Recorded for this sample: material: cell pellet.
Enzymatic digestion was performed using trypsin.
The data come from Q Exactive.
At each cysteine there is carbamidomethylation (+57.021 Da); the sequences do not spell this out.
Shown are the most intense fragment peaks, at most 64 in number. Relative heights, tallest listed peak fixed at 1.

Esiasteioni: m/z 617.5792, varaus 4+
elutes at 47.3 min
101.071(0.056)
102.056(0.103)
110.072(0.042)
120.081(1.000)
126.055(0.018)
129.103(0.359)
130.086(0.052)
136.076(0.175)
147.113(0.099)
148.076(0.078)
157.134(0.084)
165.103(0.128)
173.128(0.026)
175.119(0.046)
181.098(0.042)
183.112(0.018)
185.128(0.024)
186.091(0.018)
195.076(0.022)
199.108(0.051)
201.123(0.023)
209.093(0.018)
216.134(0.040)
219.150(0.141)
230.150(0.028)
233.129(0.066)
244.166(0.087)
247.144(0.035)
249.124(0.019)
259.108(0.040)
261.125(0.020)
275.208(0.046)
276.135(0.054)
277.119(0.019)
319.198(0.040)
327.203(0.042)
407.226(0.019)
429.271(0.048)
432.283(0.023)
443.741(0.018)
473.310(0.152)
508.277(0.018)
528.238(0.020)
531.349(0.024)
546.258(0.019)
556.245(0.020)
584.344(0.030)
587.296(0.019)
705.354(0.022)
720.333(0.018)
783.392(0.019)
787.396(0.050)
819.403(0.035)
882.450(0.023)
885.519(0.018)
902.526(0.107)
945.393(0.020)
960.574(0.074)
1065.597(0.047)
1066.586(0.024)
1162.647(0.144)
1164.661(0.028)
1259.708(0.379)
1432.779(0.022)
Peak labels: 147.11 [y1 +K], 275.21 [y2 +K], 473.31 [y4 +PT], 902.53 [y8], 1065.60 [y9 +Y], 1162.65 [y10 +P], 1259.71 [y11 +P], 247.14 [b2 +VF], 705.35 [b6], 819.40 [b7 +N], 783.39 [b13(2+)], 129.10 [y1-18], 130.09 [y1-17], 584.34 [y5-17], 219.15 [a2], 181.10 [int. PT-18], 199.11 [int. PT], 216.13 [int. SK], 230.15 [int. TK], 233.13 [int. PY-28], 249.12 [int. FE-28], 259.11 [int. FE-18], 261.13 [int. PY], 277.12 [int. FE], 327.20 [int. PTK], 546.26 [int. PPYST], 101.07 [immonium Q], 102.06 [immonium E], 120.08 [immonium F], 136.08 [immonium Y]
Candidate: VFSKQDNLFEPPYSTLQPTKK (0.99)
Precursor error: +3.3 ppm
Backbone bonds with an ion: 10 of 20
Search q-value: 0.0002
Protein: ArgE/DapE family peptidase (HMPREF9195_02074, A0AA87TE75)
Precursor neutral mass: 2466.288 Da